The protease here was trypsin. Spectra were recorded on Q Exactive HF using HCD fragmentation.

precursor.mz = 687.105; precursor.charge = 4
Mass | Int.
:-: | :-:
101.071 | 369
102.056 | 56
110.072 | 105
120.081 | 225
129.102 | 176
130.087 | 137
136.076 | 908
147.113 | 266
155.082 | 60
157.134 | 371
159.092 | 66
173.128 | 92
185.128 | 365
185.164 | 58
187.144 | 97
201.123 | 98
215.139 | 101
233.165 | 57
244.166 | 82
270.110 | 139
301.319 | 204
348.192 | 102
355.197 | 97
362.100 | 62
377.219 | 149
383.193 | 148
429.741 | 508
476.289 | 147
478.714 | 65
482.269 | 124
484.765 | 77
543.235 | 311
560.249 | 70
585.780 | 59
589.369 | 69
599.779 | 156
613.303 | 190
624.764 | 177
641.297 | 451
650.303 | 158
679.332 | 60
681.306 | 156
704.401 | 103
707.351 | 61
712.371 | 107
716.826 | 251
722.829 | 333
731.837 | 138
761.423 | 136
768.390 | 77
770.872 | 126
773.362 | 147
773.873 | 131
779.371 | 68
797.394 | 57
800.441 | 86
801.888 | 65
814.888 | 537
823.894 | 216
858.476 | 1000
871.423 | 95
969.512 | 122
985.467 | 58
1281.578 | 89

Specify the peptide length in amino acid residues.
Length: 24 residues.

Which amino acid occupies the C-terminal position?
That is lysine (K).

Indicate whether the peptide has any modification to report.
No.

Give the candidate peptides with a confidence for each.
ALYPFESRSHDEITIQPGDIVMVK 99%

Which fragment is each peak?
m/z 858.476: y8+
m/z 136.076: immonium Y
m/z 814.888: b14-H2O++
m/z 429.741: y8++
m/z 157.134: a2+
m/z 101.071: immonium Q
m/z 185.128: b2+
m/z 147.113: y1+
m/z 716.826: b12++
m/z 120.081: immonium F
m/z 823.894: b14++
m/z 613.303: internal PGDIVM
m/z 129.102: y1-H2O+
m/z 377.219: y3+
m/z 383.193: internal PGDI
m/z 476.289: y4+
m/z 270.110: internal PGD
m/z 130.087: y1-NH3+
m/z 761.423: y7+
m/z 969.512: y17++
m/z 110.072: immonium H
m/z 704.401: y6+
m/z 348.192: b3+
m/z 215.139: internal IT
m/z 187.144: internal IT-CO
m/z 871.423: b15-H2O++
m/z 484.765: y9-H2O++
m/z 589.369: y5+
m/z 155.082: internal PG
m/z 102.056: immonium E

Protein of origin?
Intersectin-1 (Itsn1, E9Q0N0), residues 745 to 768.

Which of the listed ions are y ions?
y1, y3, y4, y5, y6, y7, y8 and y17.

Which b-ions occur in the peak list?
b2, b3, b12 and b14.